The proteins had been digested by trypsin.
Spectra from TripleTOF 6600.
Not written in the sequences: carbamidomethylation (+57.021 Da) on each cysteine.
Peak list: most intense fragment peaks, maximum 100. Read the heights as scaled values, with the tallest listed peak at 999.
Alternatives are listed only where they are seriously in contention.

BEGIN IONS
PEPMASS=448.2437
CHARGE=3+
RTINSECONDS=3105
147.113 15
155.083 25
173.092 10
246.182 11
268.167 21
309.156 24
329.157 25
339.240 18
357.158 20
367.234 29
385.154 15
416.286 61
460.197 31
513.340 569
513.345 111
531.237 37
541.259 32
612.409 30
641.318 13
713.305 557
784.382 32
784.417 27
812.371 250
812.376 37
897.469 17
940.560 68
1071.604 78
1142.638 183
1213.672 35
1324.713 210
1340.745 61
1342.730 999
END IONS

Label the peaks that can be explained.
y1 at 147.113, internal PG at 155.083, a2 at 173.092, y2 at 246.182, internal PGL at 268.167, internal RGD at 329.157, b7-H2O++ at 357.158, internal VPGL at 367.234, b4-H2O at 385.154, y4 at 416.286, internal MRGD at 460.197, y5 at 513.340, b5-H2O at 541.259, y6 at 612.409, b7-H2O at 713.305, b8-H2O at 812.371, y9 at 940.560, y10 at 1071.604, y11 at 1142.638, y12 at 1213.672

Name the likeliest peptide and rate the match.
1) EAAMRGDVPGLVK, probability 0.99

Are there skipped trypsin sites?
It contains 1, located after R5.

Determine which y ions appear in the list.
y1, y2, y4, y5, y6, y9, y10, y11 and y12.

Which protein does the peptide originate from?
Small ribosomal subunit protein uS14 (rpsN, A0A423N898), residues 86 to 98.

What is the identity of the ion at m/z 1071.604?
m/z: 1071.604 | Ion: y10 | Description: the last 10 residues (MRGDVPGLVK), charge 1+